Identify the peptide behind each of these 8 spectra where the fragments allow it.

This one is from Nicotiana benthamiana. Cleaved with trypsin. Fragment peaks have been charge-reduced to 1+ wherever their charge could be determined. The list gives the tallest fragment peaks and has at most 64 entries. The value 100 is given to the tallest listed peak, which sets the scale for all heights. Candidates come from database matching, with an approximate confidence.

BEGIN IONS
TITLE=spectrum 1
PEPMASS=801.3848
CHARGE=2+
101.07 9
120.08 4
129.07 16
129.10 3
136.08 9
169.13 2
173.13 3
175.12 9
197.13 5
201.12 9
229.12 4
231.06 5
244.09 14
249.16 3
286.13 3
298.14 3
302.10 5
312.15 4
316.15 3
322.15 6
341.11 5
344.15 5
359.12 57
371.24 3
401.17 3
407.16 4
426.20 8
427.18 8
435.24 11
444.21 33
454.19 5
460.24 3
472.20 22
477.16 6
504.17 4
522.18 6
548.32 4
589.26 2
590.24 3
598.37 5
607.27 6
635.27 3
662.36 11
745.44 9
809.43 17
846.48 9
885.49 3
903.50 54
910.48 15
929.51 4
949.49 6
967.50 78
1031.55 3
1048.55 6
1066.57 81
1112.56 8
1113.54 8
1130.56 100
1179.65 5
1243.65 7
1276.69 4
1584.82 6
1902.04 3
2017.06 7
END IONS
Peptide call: GADDIYGTFNILM(ox)R, favoured
Assigned peaks: a2 (101.07), Imm-F (120.08), b2 (129.07), Imm-Y (136.08), y1 (175.12), internal-DI-CO (201.12), internal-DI (229.12), internal-DD (231.06), b3 (244.09), internal-ADD (302.10), y2 (322.15), b4-H2O (341.11), internal-DDI (344.15), b4 (359.12), y3-CH4SO (371.24), y3 (435.24), a5 (444.21), b5-H2O (454.19), b5 (472.20), y4 (548.32), y5-CH4SO (598.37), a6 (607.27), b6 (635.27), y5 (662.36), y6-CH4SO (745.44), y6 (809.43), y7-CH4SO (846.48), y8-CH4SO (903.50), y7 (910.48), y8-H2O (949.49), y8 (967.50), y9-CH4SO (1066.57), y9-H2O (1112.56), y9-NH3 (1113.54), y9 (1130.56), y10-CH4SO (1179.65), y10 (1243.65)

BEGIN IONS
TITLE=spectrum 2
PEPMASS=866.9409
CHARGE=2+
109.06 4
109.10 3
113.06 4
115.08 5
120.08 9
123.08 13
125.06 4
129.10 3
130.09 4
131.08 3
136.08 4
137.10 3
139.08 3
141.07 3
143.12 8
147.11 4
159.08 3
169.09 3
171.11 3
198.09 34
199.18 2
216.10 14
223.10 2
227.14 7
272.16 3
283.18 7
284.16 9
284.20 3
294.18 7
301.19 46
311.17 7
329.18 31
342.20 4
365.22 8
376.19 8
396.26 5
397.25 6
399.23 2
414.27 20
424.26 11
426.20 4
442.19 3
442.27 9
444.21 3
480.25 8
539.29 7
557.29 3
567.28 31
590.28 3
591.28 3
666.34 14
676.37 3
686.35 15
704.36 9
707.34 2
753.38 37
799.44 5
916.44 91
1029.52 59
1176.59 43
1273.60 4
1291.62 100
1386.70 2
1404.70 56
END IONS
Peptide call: GTGLLDFIYSVSDAFK, favoured
Assigned peaks: Imm-F (120.08), y1-H2O (129.10), y1-NH3 (130.09), a2 (131.08), Imm-Y (136.08), b2-H2O (141.07), internal-GL-CO (143.12), y1 (147.11), b2 (159.08), internal-GL (171.11), b3-H2O (198.09), b3 (216.10), internal-TGL (272.16), internal-GLL (284.20), y2 (294.18), a4 (301.19), b4-H2O (311.17), b4 (329.18), internal-LLD (342.20), y3 (365.22), internal-LDF (376.19), internal-GLLD (399.23), a5 (414.27), b5-H2O (424.26), b5 (442.27), y4 (480.25), b6 (557.29), y5 (567.28), y6 (666.34), a7 (676.37), b7-H2O (686.35), b7 (704.36), y7 (753.38), b8-H2O (799.44), y8 (916.44), y9 (1029.52), y10 (1176.59), y11-H2O (1273.60), y11 (1291.62), y12-H2O (1386.70), y12 (1404.70)

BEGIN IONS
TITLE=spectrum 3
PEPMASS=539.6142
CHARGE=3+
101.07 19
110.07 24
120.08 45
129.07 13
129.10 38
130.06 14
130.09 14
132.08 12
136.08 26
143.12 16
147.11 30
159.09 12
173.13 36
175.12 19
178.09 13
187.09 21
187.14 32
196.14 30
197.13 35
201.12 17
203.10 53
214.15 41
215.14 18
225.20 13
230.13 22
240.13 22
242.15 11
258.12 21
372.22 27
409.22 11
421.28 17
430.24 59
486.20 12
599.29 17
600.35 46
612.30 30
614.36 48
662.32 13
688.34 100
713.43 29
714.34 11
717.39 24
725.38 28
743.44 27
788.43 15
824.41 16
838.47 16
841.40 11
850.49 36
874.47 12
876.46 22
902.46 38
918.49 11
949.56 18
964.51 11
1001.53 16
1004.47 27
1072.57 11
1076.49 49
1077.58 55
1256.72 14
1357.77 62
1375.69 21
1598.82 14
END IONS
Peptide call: TEDPALSIAGAVQSQK picked at isotope +2, uncertain
Assigned peaks: Imm-Q (101.07), y1-H2O (129.10), y1-NH3 (130.09), y1 (147.11), a2 (203.10), b7 (714.34), y7 (717.39), y8 (788.43)

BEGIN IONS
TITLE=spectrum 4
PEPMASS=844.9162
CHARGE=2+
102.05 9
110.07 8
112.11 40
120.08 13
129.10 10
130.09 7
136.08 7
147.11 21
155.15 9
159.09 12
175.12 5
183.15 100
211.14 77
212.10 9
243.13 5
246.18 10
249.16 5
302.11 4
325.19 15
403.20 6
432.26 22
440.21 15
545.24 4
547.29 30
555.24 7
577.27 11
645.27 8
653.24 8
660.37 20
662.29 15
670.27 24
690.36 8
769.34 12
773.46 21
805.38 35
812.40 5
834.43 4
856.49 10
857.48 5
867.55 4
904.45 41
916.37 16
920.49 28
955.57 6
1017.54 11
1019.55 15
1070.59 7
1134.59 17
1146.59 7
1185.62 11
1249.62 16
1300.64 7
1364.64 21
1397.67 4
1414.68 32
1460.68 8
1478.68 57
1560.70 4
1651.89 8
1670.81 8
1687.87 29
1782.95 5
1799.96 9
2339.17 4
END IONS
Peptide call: (+26)-LANDDDVM(ox)LLDWVK, probable
Assigned peaks: a1 (112.11), y1-H2O (129.10), y1-NH3 (130.09), y1 (147.11), Imm-W (159.09), a2 (183.15), b2 (211.14), y2 (246.18), internal-DW (302.11), b3 (325.19), y3 (432.26), b4 (440.21), y4 (547.29), b5 (555.24), b6-NH3 (653.24), y5 (660.37), b6 (670.27), b7 (769.34), y6 (773.46), y7-CH4SO (856.49), b8 (916.37), y7 (920.49), y8 (1019.55), y9-CH4SO (1070.59), y9 (1134.59), y10-CH4SO (1185.62), y10 (1249.62), y11-CH4SO (1300.64), y11 (1364.64), y12-CH4SO (1414.68), y12-H2O (1460.68), y12 (1478.68)

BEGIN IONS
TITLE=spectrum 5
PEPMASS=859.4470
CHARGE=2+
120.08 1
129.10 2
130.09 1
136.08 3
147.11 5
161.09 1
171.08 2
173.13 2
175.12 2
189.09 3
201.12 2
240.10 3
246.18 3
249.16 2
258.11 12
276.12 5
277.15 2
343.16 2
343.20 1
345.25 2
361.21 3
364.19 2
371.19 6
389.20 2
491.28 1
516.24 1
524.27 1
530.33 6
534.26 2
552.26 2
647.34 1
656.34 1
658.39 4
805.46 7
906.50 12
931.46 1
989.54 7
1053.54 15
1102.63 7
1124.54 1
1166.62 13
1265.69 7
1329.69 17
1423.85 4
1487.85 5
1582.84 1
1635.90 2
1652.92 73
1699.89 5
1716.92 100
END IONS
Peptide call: TSSIYLM(ox)TFQGQVVK, favoured
Assigned peaks: Imm-F (120.08), y1-H2O (129.10), y1-NH3 (130.09), Imm-Y (136.08), y1 (147.11), a2 (161.09), b2-H2O (171.08), b2 (189.09), y2 (246.18), b3-H2O (258.11), b3 (276.12), y3 (345.25), a4 (361.21), internal-SIY (364.19), b4-H2O (371.19), b4 (389.20), a5 (524.27), y5 (530.33), b5-H2O (534.26), b5 (552.26), b6-H2O (647.34), y11-H2O^2 (656.34), y6 (658.39), y7 (805.46), y8 (906.50), y9-CH4SO (989.54), y9 (1053.54), y10-CH4SO (1102.63), y10 (1166.62), y11-CH4SO (1265.69), y11 (1329.69)

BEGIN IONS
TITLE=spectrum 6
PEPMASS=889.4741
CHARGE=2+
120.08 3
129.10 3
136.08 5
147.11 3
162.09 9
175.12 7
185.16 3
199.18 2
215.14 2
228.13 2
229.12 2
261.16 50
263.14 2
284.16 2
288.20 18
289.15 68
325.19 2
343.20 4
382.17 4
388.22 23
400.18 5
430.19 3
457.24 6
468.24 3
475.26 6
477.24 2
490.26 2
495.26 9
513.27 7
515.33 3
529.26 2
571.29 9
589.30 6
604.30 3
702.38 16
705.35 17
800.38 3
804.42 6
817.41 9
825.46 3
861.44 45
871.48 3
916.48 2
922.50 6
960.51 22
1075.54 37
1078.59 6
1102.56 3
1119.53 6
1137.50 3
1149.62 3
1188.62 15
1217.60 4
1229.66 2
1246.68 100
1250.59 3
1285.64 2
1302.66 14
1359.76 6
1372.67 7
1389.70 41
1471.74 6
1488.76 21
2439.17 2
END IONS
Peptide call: AGTSTLPAGVYTLQELR picked at isotope +1, probable
Assigned peaks: Imm-Y (136.08), y1 (175.12), internal-AGV (228.13), y2 (288.20), internal-PAGV (325.19), internal-TLQ (343.20), b5-H2O (400.18), b6-H2O (513.27), internal-PAGVYT (589.30), y7 (922.50), y9 (1078.59), y10 (1149.62), y11-NH3 (1229.66), y11 (1246.68), y12 (1359.76), b15-H2O (1471.74)

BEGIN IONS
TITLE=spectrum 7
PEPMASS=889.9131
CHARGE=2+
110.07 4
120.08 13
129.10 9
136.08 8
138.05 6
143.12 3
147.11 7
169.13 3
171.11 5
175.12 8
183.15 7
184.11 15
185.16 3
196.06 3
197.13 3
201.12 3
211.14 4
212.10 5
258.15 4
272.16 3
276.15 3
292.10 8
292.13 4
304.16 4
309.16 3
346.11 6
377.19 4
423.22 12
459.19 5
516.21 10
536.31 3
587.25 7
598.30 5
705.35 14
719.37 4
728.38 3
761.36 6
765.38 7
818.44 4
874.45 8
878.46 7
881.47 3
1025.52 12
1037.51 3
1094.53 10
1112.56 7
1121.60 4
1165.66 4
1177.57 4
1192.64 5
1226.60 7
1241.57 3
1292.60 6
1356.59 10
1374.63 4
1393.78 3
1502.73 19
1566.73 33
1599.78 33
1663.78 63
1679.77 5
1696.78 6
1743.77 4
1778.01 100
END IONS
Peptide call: NPPLDM(ox)GYLYFFER picked at isotope +1, favoured; or N(deam)PPLDM(ox)GYLYFFER, outside chance
The 1 Da shift has two readings: isotope or deamidation.
Assigned peaks, taking the likeliest candidate: Imm-F (120.08), Imm-Y (136.08), y1 (175.12), a2 (184.11), b2 (212.10), b3-NH3 (292.13), y2 (304.16), b3 (309.16), internal-PPLD (423.22), internal-YFFE (587.25), y4 (598.30), y5 (761.36), y6 (874.45), y7 (1037.51), y8 (1094.53), y9-CH4SO (1177.57), y9 (1241.57), y10-CH4SO (1292.60), y10 (1356.59), y12-CH4SO (1502.73), y12 (1566.73), y13-CH4SO (1599.78), y13 (1663.78)

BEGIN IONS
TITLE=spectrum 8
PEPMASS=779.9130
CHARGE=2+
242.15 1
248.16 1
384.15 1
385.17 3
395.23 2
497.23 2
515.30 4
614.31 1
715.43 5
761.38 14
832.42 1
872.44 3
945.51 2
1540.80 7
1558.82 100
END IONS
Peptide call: (ac)-ANSSLVLTTDSRPR, outside chance
Assigned peaks: b4-H2O (384.15), b5-H2O (497.23), y4 (515.30), b6 (614.31), y7 (832.42), y8 (945.51), precursor (1558.82)